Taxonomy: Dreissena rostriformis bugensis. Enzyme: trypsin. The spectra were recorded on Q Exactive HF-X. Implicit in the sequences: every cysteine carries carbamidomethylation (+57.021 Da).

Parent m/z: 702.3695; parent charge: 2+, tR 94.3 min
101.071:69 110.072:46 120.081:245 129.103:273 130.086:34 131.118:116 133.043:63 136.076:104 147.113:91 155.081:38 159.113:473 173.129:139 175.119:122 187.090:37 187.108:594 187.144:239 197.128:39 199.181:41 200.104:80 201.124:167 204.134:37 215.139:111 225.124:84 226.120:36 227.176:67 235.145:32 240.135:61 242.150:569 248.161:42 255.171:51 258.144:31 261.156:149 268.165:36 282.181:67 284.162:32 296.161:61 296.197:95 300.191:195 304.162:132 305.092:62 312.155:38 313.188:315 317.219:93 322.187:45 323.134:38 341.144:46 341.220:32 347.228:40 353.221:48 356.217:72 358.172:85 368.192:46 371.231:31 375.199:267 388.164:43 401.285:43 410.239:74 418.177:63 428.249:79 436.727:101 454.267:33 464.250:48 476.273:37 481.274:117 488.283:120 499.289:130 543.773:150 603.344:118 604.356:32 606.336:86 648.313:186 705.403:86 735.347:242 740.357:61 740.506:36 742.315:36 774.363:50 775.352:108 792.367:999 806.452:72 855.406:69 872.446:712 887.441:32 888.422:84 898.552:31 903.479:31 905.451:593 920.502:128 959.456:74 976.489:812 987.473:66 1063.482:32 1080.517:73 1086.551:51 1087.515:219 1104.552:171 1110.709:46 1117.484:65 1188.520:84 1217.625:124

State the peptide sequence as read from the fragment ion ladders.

With a charge of 2+, the precursor at m/z 702.3695 amounts to 1402.724 Da as a neutral molecule.

y series, reading in from the C-terminus, initial value water plus a proton (19.018):
y1 147.113: +128.095 = K
y2 261.156: +114.043 = N
y3 375.199: +114.043 = N
y4 488.283: +113.084 = L/I
y5 648.313: +160.030 = C(+57.02)
y6 735.347: +87.034 = S
y7 792.367: +57.020 = G
y8 905.451: +113.084 = L/I
y9 976.489: +71.038 = A
y10 1104.552: +128.063 = Q
y11 1217.625: +113.073 = L/I
The gap from the last y ion to the whole peptide (MH+) is 186.11, which corresponds to a gap consistent with S + V

b-ion series, N-terminus onward, starting at 1.007 (a proton):
b2 187.108: +186.101 = a gap consistent with S + V
b3 300.191: +113.083 = L/I
b4 428.249: +128.058 = Q
b5 499.289: +71.040 = A

From these steps alone: <186.101>LQALGSCLNNK. Any L could be I.

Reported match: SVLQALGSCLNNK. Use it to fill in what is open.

SV accounts for the 186.101 gap (calc. 186.100).
Total: 1402.724 Da calculated, 1402.724 Da from the precursor.

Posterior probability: 99%
Interpreted peaks: 101.07 imm Q, 129.10 y1-H2O, 130.09 y1-NH3, 133.04 imm C(cam), 147.11 y1, 159.11 a2, 187.11 b2, 200.10 internal-QA, 240.14 internal-LGS-H2O, 242.15 internal-LQ, 258.14 internal-LGS, 261.16 y2, 282.18 b3-H2O, 300.19 b3, 305.09 internal-GSC, 313.19 internal-LQA, 341.22 internal-VLQ, 358.17 y3-NH3, 375.20 y3, 388.16 internal-CLN, 410.24 b4-H2O, 418.18 internal-LGSC, 428.25 b4, 481.27 b5-H2O, 488.28 y4, 499.29 b5, 543.77 y10-H2O^2, 648.31 y5, 735.35 y6, 774.36 y7-H2O, 792.37 y7, 887.44 y8-H2O, 888.42 y8-NH3, 905.45 y8, 959.46 y9-NH3, 976.49 y9, 1087.52 y10-NH3, 1104.55 y10, 1217.63 y11